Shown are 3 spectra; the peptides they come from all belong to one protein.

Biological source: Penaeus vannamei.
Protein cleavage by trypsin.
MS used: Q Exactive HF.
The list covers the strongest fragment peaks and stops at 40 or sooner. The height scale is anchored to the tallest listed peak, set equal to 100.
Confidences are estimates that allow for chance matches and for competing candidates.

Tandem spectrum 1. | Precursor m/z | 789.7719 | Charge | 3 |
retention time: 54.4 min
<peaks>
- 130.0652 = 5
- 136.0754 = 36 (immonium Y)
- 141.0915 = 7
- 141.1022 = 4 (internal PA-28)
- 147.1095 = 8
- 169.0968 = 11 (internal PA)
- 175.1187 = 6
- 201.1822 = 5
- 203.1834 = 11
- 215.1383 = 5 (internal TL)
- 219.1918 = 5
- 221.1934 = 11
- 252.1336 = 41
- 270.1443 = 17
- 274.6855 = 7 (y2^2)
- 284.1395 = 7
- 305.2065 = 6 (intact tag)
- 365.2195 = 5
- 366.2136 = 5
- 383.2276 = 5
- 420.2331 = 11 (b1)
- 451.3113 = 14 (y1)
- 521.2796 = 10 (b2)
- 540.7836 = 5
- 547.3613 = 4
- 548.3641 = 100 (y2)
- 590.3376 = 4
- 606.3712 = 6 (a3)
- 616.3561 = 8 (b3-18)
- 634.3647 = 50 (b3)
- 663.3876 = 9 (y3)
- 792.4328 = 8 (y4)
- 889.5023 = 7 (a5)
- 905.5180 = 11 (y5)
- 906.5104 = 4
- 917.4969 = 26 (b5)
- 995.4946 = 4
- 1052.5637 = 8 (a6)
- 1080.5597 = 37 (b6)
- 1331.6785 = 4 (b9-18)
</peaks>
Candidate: [+304.2054]-DTLPWYPATILEDPK[+304.2054] (firm, 99%)

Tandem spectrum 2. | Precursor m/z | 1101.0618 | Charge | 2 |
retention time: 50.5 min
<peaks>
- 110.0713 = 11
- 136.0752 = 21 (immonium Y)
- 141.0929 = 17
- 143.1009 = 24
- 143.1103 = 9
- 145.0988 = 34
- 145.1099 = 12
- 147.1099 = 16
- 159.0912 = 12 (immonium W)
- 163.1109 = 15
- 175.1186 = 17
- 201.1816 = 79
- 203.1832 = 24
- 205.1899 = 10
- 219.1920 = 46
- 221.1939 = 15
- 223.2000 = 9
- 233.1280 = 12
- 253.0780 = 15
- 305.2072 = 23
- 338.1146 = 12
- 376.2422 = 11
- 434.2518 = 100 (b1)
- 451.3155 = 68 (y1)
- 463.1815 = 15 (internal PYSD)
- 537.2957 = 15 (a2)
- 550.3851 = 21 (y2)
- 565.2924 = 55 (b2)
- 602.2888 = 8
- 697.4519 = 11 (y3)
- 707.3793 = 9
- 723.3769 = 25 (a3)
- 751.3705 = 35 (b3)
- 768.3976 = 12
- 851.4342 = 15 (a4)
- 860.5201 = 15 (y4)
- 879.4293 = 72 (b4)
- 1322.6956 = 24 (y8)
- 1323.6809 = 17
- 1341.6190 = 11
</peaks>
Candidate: [+304.2054]-EMWQPYSDYFVK[+304.2054] (firm, 99%)

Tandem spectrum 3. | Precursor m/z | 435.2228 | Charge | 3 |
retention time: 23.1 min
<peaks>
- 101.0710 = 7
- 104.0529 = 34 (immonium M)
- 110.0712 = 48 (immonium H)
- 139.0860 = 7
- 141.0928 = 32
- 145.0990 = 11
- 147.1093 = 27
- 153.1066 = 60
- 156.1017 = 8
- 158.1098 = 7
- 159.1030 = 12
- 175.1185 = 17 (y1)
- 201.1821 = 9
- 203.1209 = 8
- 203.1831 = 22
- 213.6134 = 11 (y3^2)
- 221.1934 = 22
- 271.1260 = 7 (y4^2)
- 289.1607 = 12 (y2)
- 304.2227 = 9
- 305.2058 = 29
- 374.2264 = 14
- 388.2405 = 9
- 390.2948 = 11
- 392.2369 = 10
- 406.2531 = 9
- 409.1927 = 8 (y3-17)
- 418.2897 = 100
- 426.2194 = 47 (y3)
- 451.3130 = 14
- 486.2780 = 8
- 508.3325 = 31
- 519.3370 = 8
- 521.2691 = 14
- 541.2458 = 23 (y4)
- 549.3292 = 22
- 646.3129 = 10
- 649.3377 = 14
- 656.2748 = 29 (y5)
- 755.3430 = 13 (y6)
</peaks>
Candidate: [+304.2054]-LMVDDHNR (good, 90%)

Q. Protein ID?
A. Glucosylceramidase (C7M84_019076, A0A3R7MJ37).

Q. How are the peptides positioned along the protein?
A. EMWQPYSDYFVK (226-237), LMVDDHNR (299-306), DTLPWYPATILEDPK (307-321).

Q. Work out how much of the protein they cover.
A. They cover 7% of the protein, 35 of its 537 residues.